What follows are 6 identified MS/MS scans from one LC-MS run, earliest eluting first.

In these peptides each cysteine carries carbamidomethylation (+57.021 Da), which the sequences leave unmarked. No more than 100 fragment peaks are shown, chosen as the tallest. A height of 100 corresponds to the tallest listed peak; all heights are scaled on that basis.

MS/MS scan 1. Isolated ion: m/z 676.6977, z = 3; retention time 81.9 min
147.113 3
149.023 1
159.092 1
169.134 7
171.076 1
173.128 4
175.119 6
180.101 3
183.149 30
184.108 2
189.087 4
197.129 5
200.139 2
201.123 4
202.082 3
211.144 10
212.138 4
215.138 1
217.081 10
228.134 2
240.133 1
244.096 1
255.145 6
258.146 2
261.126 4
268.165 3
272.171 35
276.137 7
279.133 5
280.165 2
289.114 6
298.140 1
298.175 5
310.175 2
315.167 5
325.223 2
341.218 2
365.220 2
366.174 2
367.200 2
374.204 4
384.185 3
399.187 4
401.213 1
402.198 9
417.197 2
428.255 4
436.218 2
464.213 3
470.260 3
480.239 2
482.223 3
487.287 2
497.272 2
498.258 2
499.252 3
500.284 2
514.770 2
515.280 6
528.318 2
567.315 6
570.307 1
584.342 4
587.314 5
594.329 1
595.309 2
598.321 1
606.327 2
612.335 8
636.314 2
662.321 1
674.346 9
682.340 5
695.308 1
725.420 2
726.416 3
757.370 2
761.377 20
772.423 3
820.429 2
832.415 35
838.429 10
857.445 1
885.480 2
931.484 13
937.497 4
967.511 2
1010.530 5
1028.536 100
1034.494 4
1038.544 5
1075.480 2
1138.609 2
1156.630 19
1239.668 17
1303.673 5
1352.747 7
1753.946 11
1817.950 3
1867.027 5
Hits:
1) PLSSNLLM[Oxidation]KPVASSSVEPR [0.99]
Neutral mass: 2027.071 Da
Residues the ladder does not order: P1-L2, S4-N5
Fragment ions: 169.13 -> PV-CO internal; 173.13 -> LS-CO internal; 175.12 -> y1; 183.15 -> a2; 197.13 -> PV internal; 200.14 -> NL-CO internal; 201.12 -> LS internal; 202.08 -> SN internal; 211.14 -> b2; 228.13 -> NL internal; 240.13 -> VAS-H2O internal; 255.15 -> y2-NH3; 258.15 -> VAS internal; 261.13 -> LM[Oxidation] internal; 268.17 -> PVA internal; 272.17 -> y2; 276.14 -> M[Oxidation]K internal; 280.17 -> b3-H2O; 289.11 -> SSN internal; 298.18 -> b3; 315.17 -> SNL internal; 325.22 -> KPV internal; 341.22 -> NLL internal; 367.20 -> b4-H2O; 384.19 -> y3-NH3; 401.21 -> y3; 402.20 -> LSSN internal; 482.22 -> b5-NH3; 499.25 -> b5; 500.28 -> y4; 514.77 -> y10++; 570.31 -> y11-NH3++; 584.34 -> a6; 587.31 -> y5; 594.33 -> b6-H2O; 595.31 -> b6-NH3; 612.34 -> b6; 674.35 -> y6; 725.42 -> b7; 761.38 -> y7; 832.42 -> y8; 857.45 -> y16-NH3++; 931.48 -> y9; 1010.53 -> y10-H2O; 1028.54 -> y10; 1156.63 -> y11; 1239.67 -> y12-CH4SO; 1303.67 -> y12; 1352.75 -> y13-CH4SO; 1753.95 -> y17-CH4SO; 1817.95 -> y17; 1867.03 -> y18-CH4SO

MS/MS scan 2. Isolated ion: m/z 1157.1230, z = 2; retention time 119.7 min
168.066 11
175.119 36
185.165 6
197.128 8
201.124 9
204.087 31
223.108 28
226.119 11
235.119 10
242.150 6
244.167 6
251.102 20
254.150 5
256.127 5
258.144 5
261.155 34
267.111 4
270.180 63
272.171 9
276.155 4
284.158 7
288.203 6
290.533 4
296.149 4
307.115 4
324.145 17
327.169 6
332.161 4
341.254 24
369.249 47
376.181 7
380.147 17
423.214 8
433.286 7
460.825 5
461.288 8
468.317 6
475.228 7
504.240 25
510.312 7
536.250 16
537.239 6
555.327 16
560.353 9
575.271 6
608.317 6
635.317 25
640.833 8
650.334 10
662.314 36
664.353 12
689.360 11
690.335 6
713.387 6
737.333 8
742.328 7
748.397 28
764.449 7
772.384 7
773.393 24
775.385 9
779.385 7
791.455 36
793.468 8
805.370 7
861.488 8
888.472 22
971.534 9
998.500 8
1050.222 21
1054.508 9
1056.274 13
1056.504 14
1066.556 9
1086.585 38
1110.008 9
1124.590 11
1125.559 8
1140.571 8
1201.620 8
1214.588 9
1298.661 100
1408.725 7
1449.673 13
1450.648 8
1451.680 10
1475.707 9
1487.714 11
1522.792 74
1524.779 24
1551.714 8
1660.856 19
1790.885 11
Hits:
1) VGLVVWHPTAEHVLLSAGADNK [0.99]
Neutral mass: 2312.231 Da
Residues the ladder does not order: V1-L3, W6-H7, P8-E11, H12-V13, G18-A19, N21-K22
Fragment ions: 261.16 -> y2; 270.18 -> b3; 341.25 -> a4; 369.25 -> b4; 376.18 -> y3; 423.21 -> VWH internal; 468.32 -> b5; 504.24 -> y5; 575.27 -> y6; 635.32 -> PTAEHV internal; 662.31 -> y7; 713.39 -> b13++; 775.39 -> y8; 791.46 -> b7; 888.47 -> y9; 971.53 -> b9-H2O; 1124.59 -> y11; 1408.73 -> y14-NH3; 1522.79 -> y15

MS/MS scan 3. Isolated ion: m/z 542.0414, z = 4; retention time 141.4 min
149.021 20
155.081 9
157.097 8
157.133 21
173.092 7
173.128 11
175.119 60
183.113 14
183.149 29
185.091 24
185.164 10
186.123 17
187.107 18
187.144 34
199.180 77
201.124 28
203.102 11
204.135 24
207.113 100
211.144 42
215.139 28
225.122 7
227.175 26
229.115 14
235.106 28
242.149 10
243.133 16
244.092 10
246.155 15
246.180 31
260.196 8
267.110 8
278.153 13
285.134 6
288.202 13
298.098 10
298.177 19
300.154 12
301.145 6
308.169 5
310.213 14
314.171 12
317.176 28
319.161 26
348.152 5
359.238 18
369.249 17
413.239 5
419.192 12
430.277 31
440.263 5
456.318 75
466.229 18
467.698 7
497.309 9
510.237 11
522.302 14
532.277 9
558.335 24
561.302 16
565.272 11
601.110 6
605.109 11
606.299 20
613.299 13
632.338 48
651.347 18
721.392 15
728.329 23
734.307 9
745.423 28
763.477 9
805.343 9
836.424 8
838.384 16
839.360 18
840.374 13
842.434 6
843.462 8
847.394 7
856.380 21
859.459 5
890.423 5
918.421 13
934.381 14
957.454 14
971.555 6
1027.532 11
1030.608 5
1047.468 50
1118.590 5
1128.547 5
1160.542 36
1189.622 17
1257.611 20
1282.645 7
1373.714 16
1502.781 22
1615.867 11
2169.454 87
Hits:
1) AYTTLIEALCHEHGIPLVK [0.99]
Neutral mass: 2164.136 Da
Residues the ladder does not order: A1-Y2, T3-L5, A8-L9, C10-H11, H13-I15, P16-L17, V18-K19
Fragment ions: 207.11 -> a2; 235.11 -> b2; 246.18 -> y2; 298.18 -> y8+++; 419.19 -> b4-H2O; 456.32 -> y4; 532.28 -> b5-H2O; 763.48 -> y7; 1189.62 -> y10; 1373.71 -> y12; 1502.78 -> y13; 1615.87 -> y14

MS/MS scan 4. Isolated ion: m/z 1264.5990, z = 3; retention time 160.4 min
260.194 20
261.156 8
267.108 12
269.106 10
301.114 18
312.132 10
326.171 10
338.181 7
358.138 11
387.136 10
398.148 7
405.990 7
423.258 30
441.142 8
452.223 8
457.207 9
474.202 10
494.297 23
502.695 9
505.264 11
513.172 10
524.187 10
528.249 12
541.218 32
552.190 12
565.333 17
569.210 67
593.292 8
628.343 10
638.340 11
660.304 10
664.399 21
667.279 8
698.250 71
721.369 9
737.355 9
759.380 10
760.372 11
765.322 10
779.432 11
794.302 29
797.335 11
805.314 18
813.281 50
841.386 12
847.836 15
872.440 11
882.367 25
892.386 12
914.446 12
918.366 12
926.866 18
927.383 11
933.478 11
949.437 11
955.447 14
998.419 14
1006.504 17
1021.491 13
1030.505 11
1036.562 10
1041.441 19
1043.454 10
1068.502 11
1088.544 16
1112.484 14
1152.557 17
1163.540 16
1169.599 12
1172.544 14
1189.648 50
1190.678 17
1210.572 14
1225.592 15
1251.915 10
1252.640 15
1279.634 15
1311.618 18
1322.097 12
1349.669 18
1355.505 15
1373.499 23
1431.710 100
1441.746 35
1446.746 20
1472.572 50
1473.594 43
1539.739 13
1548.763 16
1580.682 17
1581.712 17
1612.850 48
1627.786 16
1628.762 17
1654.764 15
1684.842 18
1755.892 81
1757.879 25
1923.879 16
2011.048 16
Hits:
1) NADMHEDMQETAVHTAAAALDKYEIEKDVAAYIK [0.99]
Neutral mass: 3790.775 Da
Residues the ladder does not order: N1-D3, M4-H5, M8-A12, T15-A16, A18-L20, D21-K22, Y23-E24, E26-K27, I33-K34
Fragment ions: 260.19 -> y2; 301.11 -> b3; 338.18 -> VHT internal; 398.15 -> b7-H2O++; 423.26 -> y3; 494.30 -> y4; 513.17 -> DMHE internal; 541.22 -> a5; 552.19 -> b5-NH3; 565.33 -> y5; 569.21 -> b5; 664.40 -> y6; 698.25 -> b6; 721.37 -> y12++; 779.43 -> y7; 805.31 -> b14++; 813.28 -> b7; 882.37 -> b16-H2O++; 918.37 -> b17-NH3++; 926.87 -> b17++; 1036.56 -> y9; 1322.10 -> b24++; 1355.51 -> b12-H2O; 1373.50 -> b12; 1441.75 -> y12; 1472.57 -> b13; 1684.84 -> y14; 2011.05 -> y18

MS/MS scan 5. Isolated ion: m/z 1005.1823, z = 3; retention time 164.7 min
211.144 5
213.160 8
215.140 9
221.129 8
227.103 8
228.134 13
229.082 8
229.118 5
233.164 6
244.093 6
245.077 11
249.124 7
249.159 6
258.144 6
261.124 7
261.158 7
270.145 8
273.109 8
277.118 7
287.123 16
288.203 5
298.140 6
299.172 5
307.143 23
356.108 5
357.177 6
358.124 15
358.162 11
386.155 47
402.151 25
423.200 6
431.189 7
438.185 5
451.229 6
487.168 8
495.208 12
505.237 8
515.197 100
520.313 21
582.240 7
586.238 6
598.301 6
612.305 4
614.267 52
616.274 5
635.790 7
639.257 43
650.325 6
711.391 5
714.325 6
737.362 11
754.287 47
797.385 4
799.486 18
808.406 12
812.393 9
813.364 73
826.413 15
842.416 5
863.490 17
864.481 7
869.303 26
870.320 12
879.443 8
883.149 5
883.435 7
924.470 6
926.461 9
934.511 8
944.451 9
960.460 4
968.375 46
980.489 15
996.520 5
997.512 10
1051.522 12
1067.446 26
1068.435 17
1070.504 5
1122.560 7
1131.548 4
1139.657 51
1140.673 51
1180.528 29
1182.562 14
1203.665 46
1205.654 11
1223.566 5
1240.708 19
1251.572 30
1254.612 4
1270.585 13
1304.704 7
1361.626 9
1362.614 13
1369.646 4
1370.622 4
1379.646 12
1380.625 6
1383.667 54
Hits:
1) IPYTHVDVAGSAGDINVTPTAAPLLM[Oxidation]FAR [0.90]
Neutral mass: 3012.525 Da
Residues the ladder does not order: I1-P2, Y3-H5, V8-A9, G10-D14, I15-V17, P19-A21, P23-R29
Fragment ions: 211.14 -> b2; 612.31 -> b5; 711.39 -> b6; 797.39 -> b16-NH3++; 799.49 -> y7-CH4SO; 808.41 -> b7-H2O; 826.41 -> b7; 863.49 -> y7; 934.51 -> y8; 996.52 -> b9; 1122.56 -> b11-H2O; 1139.66 -> y11-CH4SO; 1203.67 -> y11; 1240.71 -> y12-CH4SO; 1304.70 -> y12; 1383.67 -> b14

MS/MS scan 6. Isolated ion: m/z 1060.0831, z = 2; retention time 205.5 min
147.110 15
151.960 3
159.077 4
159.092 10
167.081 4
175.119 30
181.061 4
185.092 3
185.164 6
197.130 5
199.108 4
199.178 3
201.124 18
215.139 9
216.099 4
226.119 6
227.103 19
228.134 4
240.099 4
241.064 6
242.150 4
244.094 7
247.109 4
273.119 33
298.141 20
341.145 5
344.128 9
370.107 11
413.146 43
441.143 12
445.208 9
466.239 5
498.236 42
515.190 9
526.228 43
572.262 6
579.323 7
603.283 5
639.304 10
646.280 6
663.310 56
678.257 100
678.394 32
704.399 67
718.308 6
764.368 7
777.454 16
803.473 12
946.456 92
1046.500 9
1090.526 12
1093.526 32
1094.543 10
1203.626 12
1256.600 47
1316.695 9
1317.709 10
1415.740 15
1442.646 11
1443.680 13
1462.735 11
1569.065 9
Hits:
1) [Gln->pyro-Glu]-QWDIIVGGTHILVPEAFLK [0.90]
Neutral mass: 2118.152 Da
Residues the ladder does not order: Q1-D3, V6-H10, P14-K19
Fragment ions: 159.09 -> immonium W; 216.10 -> GGT internal; 298.14 -> PEA internal; 413.15 -> b3; 445.21 -> PEAF internal; 498.24 -> a4; 526.23 -> b4; 639.30 -> b5; 704.40 -> y6; 803.47 -> y7; 1090.53 -> b10; 1203.63 -> b11; 1316.70 -> b12; 1317.71 -> b12 isotope; 1415.74 -> b13

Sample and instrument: The sample was sourced from Schistosoma mansoni. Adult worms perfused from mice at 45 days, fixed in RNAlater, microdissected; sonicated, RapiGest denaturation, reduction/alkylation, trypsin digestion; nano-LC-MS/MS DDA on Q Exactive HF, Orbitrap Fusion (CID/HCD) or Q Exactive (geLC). Sample details: material: male posterior third (back end); time: adult, 45 days after mouse infection; sex: male. The proteins were cleaved with trypsin.